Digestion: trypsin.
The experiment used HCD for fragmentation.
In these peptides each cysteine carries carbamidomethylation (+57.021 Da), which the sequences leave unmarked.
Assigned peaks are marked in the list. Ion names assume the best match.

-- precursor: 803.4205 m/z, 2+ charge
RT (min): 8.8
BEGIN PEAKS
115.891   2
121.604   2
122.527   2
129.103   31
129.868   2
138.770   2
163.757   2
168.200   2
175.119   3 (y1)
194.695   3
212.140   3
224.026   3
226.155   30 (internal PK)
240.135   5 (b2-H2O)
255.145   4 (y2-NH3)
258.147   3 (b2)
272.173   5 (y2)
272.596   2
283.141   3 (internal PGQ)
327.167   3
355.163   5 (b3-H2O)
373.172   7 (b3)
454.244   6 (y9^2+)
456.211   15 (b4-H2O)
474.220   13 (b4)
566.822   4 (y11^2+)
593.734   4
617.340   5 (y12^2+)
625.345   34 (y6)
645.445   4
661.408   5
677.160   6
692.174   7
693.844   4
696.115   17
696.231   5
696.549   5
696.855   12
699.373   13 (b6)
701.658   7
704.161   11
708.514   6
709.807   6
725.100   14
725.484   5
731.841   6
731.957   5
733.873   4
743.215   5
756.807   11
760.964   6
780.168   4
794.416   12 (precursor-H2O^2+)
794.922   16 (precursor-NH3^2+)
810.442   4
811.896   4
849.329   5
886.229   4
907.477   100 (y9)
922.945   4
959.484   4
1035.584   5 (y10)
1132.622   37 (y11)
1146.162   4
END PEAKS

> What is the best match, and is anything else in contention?
1. KEDTPKPGQPGQAPR	near certain

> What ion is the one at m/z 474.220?
The signal at m/z 474.220 corresponds to b4, namely the first 4 residues (KEDT), charge 1+.